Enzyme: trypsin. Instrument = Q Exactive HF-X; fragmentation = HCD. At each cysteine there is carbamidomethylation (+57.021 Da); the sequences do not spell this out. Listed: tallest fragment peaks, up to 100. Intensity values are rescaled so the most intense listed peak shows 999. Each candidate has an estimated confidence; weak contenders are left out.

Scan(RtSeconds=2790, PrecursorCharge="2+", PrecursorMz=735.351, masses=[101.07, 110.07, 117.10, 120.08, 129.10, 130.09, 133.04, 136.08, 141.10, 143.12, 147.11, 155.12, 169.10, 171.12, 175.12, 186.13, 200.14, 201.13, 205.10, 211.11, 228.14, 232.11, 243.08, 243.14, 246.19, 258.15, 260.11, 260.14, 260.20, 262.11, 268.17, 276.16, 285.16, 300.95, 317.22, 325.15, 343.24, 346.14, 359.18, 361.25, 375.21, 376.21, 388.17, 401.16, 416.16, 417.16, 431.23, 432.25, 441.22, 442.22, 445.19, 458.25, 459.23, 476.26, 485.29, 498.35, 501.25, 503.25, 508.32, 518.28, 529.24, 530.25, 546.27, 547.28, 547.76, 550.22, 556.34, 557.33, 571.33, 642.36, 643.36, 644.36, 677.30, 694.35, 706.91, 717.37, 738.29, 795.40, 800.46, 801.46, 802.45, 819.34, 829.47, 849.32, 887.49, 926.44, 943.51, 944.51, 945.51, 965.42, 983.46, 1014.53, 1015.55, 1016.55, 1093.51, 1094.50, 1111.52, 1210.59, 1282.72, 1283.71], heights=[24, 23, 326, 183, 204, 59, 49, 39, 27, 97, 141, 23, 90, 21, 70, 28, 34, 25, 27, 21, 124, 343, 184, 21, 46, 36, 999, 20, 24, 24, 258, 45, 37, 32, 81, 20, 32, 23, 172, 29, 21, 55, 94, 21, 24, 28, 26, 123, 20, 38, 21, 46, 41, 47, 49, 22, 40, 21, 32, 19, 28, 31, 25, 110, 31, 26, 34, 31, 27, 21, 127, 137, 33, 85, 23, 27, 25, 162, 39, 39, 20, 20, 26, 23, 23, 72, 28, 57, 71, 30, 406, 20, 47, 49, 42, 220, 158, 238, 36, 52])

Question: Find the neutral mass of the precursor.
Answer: Evaluating 2 × (m/z − 1.00728) gives 1468.687 Da.

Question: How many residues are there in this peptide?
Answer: 13 residues long.

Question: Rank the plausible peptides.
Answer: VCVQGMTFDDAVK
Estimated confidence: 99%

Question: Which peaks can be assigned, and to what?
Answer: 147.11 is y1, 246.19 is y2, 317.22 is y3, 432.25 is y4, 547.28 is y5, 694.35 is y6, 795.40 is y7, 926.44 is y8, 983.46 is y9, 1111.52 is y10, 1210.59 is y11, 260.11 is b2, 359.18 is b3, 129.10 is y1-H2O, 130.09 is y1-NH3, 530.25 is y5-NH3, 1093.51 is y10-H2O, 1094.50 is y10-NH3, 677.30 is y12-NH3^2, 232.11 is a2, 143.12 is internal AV-CO, 171.12 is internal AV, 200.14 is internal VQ-CO, 228.14 is internal VQ, 285.16 is internal VQG, 388.17 is internal CVQ, 445.19 is internal CVQG, 101.07 is imm. Q, 120.08 is imm. F, 133.04 is imm. C(cam)

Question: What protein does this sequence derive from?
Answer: Pyruvate carboxylase (RAK27_16805, A0AAW9K6R5, Carnobacterium maltaromaticum), residues 394 to 406 (shared; other genes: 2).

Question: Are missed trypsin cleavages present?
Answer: It has none.

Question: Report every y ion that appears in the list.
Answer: y1, y2, y3, y4, y5, y6, y7, y8, y9, y10 and y11.

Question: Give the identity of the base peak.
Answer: The ion observed at m/z 260.11 is b2. It represents the first 2 residues (VC), charge 1+.